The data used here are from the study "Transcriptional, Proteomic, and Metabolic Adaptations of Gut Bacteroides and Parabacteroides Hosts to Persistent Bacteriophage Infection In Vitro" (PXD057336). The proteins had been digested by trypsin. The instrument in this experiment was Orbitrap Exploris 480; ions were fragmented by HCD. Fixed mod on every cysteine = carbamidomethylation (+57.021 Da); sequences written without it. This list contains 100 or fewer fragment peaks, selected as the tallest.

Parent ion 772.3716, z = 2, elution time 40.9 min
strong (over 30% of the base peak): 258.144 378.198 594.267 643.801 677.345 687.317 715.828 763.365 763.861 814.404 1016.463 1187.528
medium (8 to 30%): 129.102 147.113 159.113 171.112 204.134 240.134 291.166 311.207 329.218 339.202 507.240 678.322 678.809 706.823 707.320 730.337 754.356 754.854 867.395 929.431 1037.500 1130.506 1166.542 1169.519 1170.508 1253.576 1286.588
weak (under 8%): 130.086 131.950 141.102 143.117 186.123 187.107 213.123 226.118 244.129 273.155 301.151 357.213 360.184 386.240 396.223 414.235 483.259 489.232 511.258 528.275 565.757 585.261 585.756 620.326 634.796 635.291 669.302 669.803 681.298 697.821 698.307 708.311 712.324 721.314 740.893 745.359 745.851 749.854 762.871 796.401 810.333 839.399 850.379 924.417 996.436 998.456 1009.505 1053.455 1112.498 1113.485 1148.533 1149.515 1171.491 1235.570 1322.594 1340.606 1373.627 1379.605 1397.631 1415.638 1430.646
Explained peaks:
- 147.113: y1 +K
- 204.134: y2 +G
- 291.166: y3 +S
- 378.198: y4 +S
- 507.240: y5 +E
- 620.326: y6 +L
- 677.345: y7 +G
- 814.404: y8 +H
- 929.431: y9 +D
- 1016.463: y10 +S
- 1130.506: y11 +N
- 565.757: y11++
- 1187.528: y12 +G
- 594.267: y12++
- 1286.588: y13 +V
- 643.801: y13++
- 1373.627: y14 +S
- 687.317: y14++
- 1430.646: y15 +G
- 715.828: y15++
- 171.112: b2 +IG
- 258.144: b3 +S
- 357.213: b4 +V
- 414.235: b5 +G
- 528.275: b6 +N
- 730.337: b8 +SD
- 867.395: b9 +H
- 924.417: b10 +G
- 1037.500: b11 +L
- 1166.542: b12 +E
- 1253.576: b13 +S
- 1340.606: b14 +S
- 1397.631: b15 +G
- 129.102: y1-H2O
- 130.086: y1-NH3
- 186.123: y2-H2O
- 187.107: y2-NH3
- 273.155: y3-H2O
- 360.184: y4-H2O
- 489.232: y5-H2O
- 796.401: y8-H2O
- 998.456: y10-H2O
- 1112.498: y11-H2O
- 1113.485: y11-NH3
- 1169.519: y12-H2O
- 1170.508: y12-NH3
- 585.261: y12-H2O++
- 585.756: y12-NH3++
- 634.796: y13-H2O++
- 635.291: y13-NH3++
- 678.809: y14-NH3++
- 706.823: y15-H2O++
- 707.320: y15-NH3++
- 240.134: b3-H2O
- 339.202: b4-H2O
- 396.223: b5-H2O
- 712.324: b8-H2O
- 1148.533: b12-H2O
- 1149.515: b12-NH3
- 1235.570: b13-H2O
- 1322.594: b14-H2O
- 1379.605: b15-H2O
- 143.117: a2
- 329.218: a4
- 386.240: a5
- 839.399: a9
- 1009.505: a11
- 763.365: p-H2O++
- 763.861: p-NH3++
- 226.118: internal GSV-H2O
- 244.129: internal GSV
- 301.151: internal GSVG
Possible sequences:
* IGSVGNSDHGLESSGK - 99%
Mods: none
Chemical formula: C62H102N20O26
Calculated mass: 1542.7274 Da
Precursor error: +0.8 ppm
Share of listed intensity explained: 89%
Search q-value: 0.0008
Neutral mass: 1542.729 Da